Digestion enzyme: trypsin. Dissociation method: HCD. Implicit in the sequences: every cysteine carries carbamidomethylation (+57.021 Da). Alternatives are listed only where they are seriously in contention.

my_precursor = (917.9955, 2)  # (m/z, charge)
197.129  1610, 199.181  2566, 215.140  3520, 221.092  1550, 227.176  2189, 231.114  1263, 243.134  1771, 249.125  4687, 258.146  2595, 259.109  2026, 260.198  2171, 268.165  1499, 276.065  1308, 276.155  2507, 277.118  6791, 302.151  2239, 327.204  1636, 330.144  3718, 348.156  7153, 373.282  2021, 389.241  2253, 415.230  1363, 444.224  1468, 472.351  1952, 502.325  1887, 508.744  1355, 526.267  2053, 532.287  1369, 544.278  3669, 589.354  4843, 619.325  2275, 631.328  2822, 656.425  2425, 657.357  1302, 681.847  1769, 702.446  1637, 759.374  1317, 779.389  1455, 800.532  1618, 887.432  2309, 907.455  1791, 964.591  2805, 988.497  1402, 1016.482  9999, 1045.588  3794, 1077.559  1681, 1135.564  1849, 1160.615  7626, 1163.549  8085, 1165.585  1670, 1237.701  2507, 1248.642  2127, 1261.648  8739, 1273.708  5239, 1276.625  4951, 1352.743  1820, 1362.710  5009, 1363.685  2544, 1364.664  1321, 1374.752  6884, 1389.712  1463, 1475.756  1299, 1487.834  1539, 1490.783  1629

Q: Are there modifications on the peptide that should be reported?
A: No.

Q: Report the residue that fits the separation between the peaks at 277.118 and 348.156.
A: The gap comes to 71.038. The residue that fits is alanine (A), residue mass 71.037.

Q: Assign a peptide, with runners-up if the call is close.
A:
1) EFALTLDSQQISLLEK	very strong, 99%

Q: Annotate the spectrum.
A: 1160.62 y_10, 348.16 b_3, 1374.75 y_12, 277.12 b_2, 1273.71 y_11, 589.35 y_5, 249.13 a_2, 1045.59 y_9, 330.14 b_3-H2O, 544.28 b_5-H2O, 258.15 y_2-H2O, 276.16 y_2, 389.24 y_3, 259.11 b_2-H2O, 502.33 y_4, 702.45 y_6, 1487.83 y_13, 657.36 b_6-H2O
Apparently also in the isolation window: RIDFSPNGEFLITPSGIQFEQVEK, charge 3, m/z 917.81; its peaks: 532.29 b_4, 619.33 b_5, 779.39 y_6, 907.46 y_7, 1016.48 b_9, 1077.56 y_9, 1163.55 b_10, 1261.65 y_11, 1389.71 b_12